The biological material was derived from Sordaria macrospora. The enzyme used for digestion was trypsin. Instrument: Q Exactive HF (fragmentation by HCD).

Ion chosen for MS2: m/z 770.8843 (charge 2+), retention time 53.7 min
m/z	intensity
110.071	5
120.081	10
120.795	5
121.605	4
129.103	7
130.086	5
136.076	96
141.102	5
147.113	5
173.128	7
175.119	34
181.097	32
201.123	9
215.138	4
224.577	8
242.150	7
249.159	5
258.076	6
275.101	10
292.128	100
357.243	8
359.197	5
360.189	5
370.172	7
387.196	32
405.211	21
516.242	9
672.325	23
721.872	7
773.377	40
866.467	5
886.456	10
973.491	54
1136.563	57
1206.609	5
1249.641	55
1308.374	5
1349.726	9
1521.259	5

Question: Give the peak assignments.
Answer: y1 175.119; y3 387.196; y4 516.242; y6 672.325; y7 773.377; y8 886.456; y9 973.491; y10 1136.563; y11 1249.641; b2 292.128; b3 405.211; y3-NH3 370.172; b2-NH3 275.101; int(SL-CO) 173.128; int(SL) 201.123; int(LT) 215.138; int(QL) 242.150; imm(Y) 136.076

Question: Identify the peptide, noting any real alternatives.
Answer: YQLYSLTGVEPDR, firm